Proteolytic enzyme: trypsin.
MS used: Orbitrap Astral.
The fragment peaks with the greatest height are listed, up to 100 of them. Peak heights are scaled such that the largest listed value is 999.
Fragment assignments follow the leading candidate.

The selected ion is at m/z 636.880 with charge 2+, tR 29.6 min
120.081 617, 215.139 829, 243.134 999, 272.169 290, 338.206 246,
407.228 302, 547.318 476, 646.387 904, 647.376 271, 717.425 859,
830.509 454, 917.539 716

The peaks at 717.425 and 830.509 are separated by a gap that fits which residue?
The gap comes to 113.084. The residue that fits is leucine or isoleucine (L/I), residue mass 113.084.

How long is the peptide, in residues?
A total of 12 residues.

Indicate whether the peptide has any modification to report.
No, none to report.

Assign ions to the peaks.
547.32 y5; 646.39 y6 +V; 717.43 y7 +A; 830.51 y8 +L; 917.54 y9 +S; 243.13 b2 +EL; 338.21 b3-H2O; 215.14 a2

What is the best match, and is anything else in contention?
{"ELISLAVAVTTR": "near certain"}

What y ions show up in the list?
y5, y6, y7, y8 and y9.

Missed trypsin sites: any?
It has none.